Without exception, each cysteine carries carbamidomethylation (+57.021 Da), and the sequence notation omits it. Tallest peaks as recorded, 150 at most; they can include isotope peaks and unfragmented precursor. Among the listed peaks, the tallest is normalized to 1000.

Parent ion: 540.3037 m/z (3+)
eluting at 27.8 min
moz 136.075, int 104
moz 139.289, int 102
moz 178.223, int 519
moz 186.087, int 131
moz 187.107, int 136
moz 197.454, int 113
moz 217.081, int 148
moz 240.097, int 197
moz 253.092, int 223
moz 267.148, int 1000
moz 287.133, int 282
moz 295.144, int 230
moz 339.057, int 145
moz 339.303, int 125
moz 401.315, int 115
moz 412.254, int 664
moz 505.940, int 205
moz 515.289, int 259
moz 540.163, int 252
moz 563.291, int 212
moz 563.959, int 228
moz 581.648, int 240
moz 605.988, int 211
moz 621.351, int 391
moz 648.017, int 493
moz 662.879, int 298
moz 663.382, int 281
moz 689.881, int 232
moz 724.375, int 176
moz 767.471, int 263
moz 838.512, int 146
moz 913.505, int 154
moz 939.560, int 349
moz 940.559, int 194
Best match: FFTGQVTAAGKVPPAK
Conf.: high
Could also be: none in contention
Formula: C76H119N19O20 | Precursor error: +0.9 ppm | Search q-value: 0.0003
Ions assigned: 267.148 a2+, 287.133 internal TGQ, 295.144 b2+, 412.254 y4+, 662.879 y14++, 663.382 y14++ iso1, 767.471 y8+, 838.512 y9+, 939.560 y10+, 940.559 y10+ iso1

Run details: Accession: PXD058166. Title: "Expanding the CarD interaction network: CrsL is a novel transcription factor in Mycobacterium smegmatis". The sample derives from Mycolicibacterium smegmatis. Recorded for this sample: material: cells; genotype: ApeB-FLAG; treatment: anhydrotetracycline induction; dose: 10 ng/mL anhydrotetracycline; time: stationary phase (24 h); medium: Middlebrook 7H9 with 0.2% glycerol and 0.05% Tween 80; extract: anti-FLAG immunoprecipitation eluate. Protein cleavage by trypsin. Instrument and fragmentation method: Orbitrap Fusion Lumos, HCD.